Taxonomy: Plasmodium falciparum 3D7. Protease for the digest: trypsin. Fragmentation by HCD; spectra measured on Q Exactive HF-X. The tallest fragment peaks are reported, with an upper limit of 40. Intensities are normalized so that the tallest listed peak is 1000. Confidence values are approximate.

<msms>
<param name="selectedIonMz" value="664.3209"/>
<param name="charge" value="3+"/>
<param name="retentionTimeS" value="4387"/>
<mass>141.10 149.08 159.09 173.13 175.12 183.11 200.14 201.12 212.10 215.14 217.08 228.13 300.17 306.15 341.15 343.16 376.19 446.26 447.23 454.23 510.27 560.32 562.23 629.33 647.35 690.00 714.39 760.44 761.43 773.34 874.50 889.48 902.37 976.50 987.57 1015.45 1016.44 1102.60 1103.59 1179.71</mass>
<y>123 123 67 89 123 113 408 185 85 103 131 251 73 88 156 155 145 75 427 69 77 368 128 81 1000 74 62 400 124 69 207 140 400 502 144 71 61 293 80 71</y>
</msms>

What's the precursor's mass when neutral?
Applying (m/z − 1.00728) × 3 yields 1989.941 Da.

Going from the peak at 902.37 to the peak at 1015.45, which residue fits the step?
The residue matching the gap of 113.08 is leucine or isoleucine (L/I), residue mass 113.08.

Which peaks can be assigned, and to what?
175.12,y1 +R
376.19,y3 +NS
447.23,y4 +A
560.32,y5 +L
647.35,y6 +S
760.44,y7 +I
889.48,y8 +E
976.50,y9 +S
300.17,b2 +IW
562.23,b4 +M[+15.9949]D
773.34,b6 +PN
902.37,b7 +E
1015.45,b8 +I
629.33,y6-H2O
173.13,IS-CO internal
183.11,IS-H2O internal
201.12,IS internal
212.10,PN internal
217.08,SE internal
341.15,PNE internal
454.23,PNEI internal
159.09,imm(W)

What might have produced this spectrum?
IWM[+15.9949]DPNEISEISLANSR (99%)

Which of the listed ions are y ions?
y1, y3, y4, y5, y6, y7, y8 and y9.

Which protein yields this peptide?
60S ribosomal protein L19 (PF3D7_0614500, C6KSY6), residues 21 to 37.